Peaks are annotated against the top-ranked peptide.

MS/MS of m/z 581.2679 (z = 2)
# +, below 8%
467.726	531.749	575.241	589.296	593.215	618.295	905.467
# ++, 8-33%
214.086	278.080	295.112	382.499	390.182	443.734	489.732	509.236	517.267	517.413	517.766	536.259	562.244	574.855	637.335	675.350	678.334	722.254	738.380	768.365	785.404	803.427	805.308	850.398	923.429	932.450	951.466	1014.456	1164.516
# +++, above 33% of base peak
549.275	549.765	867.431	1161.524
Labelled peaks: 637.335 -> y5, 738.380 -> y6 +T, 867.431 -> y7 +E, 1014.456 -> y8 +M(ox), 295.112 -> b2 +FM(ox), 803.427 -> y7-CH4SO, 850.398 -> y7-NH3, 1161.524 -> precursor
Call: FM(ox)ETTM(ox)NKK, probability 0.99
Mods: oxidation on M2 and oxidation on M6 | Formula: C48H80N12O17S2 | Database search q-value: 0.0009 | Taxon: Homo sapiens | Observed mass: 1160.521 Da

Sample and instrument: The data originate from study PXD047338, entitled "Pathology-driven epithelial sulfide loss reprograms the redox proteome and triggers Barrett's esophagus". Source species: Homo sapiens. The sample: material: esophageal biopsy. The peptides come from proteins digested with trypsin. The mass spectrometer was timsTOF Pro 2.